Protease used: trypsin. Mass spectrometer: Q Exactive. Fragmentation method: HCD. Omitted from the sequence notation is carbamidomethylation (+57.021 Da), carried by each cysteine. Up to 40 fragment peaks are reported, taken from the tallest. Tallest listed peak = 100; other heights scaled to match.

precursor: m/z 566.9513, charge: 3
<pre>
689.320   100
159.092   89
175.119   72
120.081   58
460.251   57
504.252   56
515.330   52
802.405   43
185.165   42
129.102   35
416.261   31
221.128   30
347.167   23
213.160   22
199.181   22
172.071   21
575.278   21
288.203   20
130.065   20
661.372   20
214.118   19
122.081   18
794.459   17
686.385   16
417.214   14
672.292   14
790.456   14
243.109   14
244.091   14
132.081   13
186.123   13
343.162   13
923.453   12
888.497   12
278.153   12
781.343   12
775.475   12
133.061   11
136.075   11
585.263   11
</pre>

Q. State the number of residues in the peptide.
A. The peptide is 16 residues long.

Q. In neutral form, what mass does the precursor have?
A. It comes to 1697.832 Da, via (m/z − 1.00728) × 3.

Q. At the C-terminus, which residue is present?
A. R = arginine.

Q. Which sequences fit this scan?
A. {"GNAQDVVNVINDIGDR": "99%"}

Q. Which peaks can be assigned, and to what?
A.
mz,ion
689.320,y6
175.119,y1
460.251,y4
802.405,y7
347.167,y3
172.071,b2
575.278,y5
672.292,y6-NH3
243.109,b3
343.162,internal-QDV
781.343,b8-NH3
585.263,b6